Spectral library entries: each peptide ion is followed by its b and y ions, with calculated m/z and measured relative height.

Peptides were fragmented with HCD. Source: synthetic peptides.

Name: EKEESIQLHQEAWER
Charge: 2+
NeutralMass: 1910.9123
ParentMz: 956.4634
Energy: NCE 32
x: [175.119, 258.145, 304.162, 387.187, 490.241, 516.230, 561.278, 655.336, 690.321, 698.852, 716.346, 763.373, 818.379, 827.895, 844.405, 891.942, 955.438, 957.489, 1068.522, 1094.548, 1196.581, 1222.606, 1309.665, 1396.697, 1525.739, 1654.782]
int: [230, 70, 70, 180, 140, 110, 270, 50, 270, 120, 50, 160, 450, 170, 60, 200, 1000, 110, 520, 140, 750, 50, 250, 410, 180, 210]
ion: ["y1", "b2", "y2", "b3", "y3", "b4", "y4", "y10²⁺", "y5", "y11²⁺", "b6", "y12²⁺", "y6", "y13²⁺", "b7", "y14²⁺", "y7", "b8", "y8", "b9", "y9", "b10", "y10", "y11", "y12", "y13"]

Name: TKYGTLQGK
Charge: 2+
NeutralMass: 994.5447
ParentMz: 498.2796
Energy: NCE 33
x: [147.113, 204.134, 230.150, 332.193, 393.213, 445.277, 447.756, 546.325, 603.346, 664.366, 766.409, 792.425, 894.504]
int: [60, 150, 300, 190, 120, 100, 130, 60, 380, 10, 1000, 20, 20]
ion: ["y1", "y2", "b2", "y3", "b3", "y4", "y8²⁺", "y5", "y6", "b6", "y7", "b7", "y8"]

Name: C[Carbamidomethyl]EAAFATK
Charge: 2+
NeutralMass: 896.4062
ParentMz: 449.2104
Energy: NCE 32
x: [147.113, 248.160, 290.081, 319.198, 361.118, 432.155, 466.266, 537.303, 579.223, 608.340, 737.383]
int: [620, 650, 460, 410, 350, 90, 420, 490, 20, 1000, 230]
ion: ["y1", "y2", "b2", "y3", "b3", "b4", "y4", "y5", "b5", "y6", "y7"]